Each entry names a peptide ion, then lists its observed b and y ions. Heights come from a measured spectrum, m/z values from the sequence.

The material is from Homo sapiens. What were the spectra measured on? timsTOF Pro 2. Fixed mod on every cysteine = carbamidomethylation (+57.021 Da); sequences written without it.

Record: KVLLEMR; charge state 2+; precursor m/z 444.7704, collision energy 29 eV
661.370|100 <y5+>
435.202|57 <y3+>
548.286|51 <y4+>
306.159|49 <y2+>
760.439|47 <y6+>
454.339|38 <b4+>

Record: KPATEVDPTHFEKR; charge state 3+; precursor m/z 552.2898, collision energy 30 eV
579.325|100 <y4+>
409.219|87 <y6++>
432.257|85 <y3+>
564.793|78 <y9++>
264.145|64 <b5++>
515.259|62 <y8++>
358.696|52 <y5++>
457.746|52 <y7++>
629.315|51 <y10++>
398.240|48 <b4+>
763.884|46 <y13++>
527.282|39 <b5+>
715.357|35 <y12++>
679.839|34 <y11++>
817.432|34 <y6+>
303.214|34 <y2+>
914.484|32 <y7+>
1358.670|32 <y11+>
297.192|31 <b3+>
939.478|26 <b9+>
716.384|21 <y5+>
1128.580|18 <y9+>
1029.511|11 <y8+>
612.306|9 <b11++>
741.378|9 <b7+>

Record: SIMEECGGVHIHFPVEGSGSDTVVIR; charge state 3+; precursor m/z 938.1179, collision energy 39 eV
1306.615|100 <y24++>
658.346|95 <y13++>
1100.450|84 <b10+>
731.880|79 <y14++>
587.388|78 <y5+>
1497.661|78 <b13+>
1176.574|69 <y22++>
560.286|60 <y11++>
1113.483|56 <b21++>
590.249|55 <b5+>
332.164|53 <b3+>
1315.685|53 <y13+>
800.410|52 <y15++>
749.334|51 <b13++>
1112.052|45 <y21++>
1462.754|44 <y14+>
461.206|41 <b4+>
607.271|41 <b11++>
990.521|41 <y10+>
1213.534|41 <b11+>
983.943|40 <b18++>
1241.095|39 <y23++>
675.800|32 <b12++>
750.280|31 <b6+>
1213.541|30 <b23++>
1350.593|23 <b12+>
1003.526|21 <y19++>
925.481|20 <y17++>
1032.037|20 <y20++>
609.820|11 <y12++>
1119.564|11 <y11+>
702.414|10 <y6+>
847.395|10 <b15++>
911.916|10 <b16++>
940.427|10 <b17++>

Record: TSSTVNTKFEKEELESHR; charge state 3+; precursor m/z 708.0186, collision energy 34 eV
873.444|100 <y14++>
823.910|87 <y13++>
766.889|66 <y12++>
514.262|58 <y8++>
967.484|55 <y16++>
385.693|54 <y6++>
1303.628|49 <y10+>
528.253|47 <y4+>
652.318|47 <y10++>
899.422|46 <y7+>
923.968|46 <y15++>
1156.559|41 <y9+>
450.215|39 <y7++>
399.210|34 <y3+>
716.365|34 <y11++>
1011.000|34 <y17++>
578.783|32 <y9++>
641.337|22 <y5+>
476.235|21 <b5+>
1431.723|19 <y11+>
770.379|18 <y6+>
1027.517|10 <y8+>
676.838|9 <b12++>

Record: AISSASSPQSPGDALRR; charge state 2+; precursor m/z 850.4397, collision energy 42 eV
630.368|100 <y5+>
515.341|79 <y4+>
784.442|78 <y7+>
430.230|69 <b5+>
1185.538|51 <b13+>
871.474|15 <y8+>

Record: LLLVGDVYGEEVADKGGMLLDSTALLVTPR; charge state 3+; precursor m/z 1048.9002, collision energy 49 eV
611.376|100 <b6+>
227.175|99 <b2+>
472.288|84 <y4+>
1138.080|81 <b22++>
373.219|72 <y3+>
496.349|72 <b5+>
1459.763|62 <y28++>
585.372|57 <y5+>
340.259|50 <b3+>
957.573|50 <y9+>
1218.128|44 <y23++>
1353.686|43 <y26++>
870.541|40 <y8+>
929.509|40 <y18++>
1403.221|34 <y27++>
710.445|31 <b7+>
769.493|22 <y7+>
873.508|22 <b8+>
1136.596|22 <y22++>
1043.564|20 <y20++>
1185.684|14 <y11+>
1072.600|12 <y10+>
698.456|10 <y6+>
1325.176|10 <y25++>
1429.808|10 <y13+>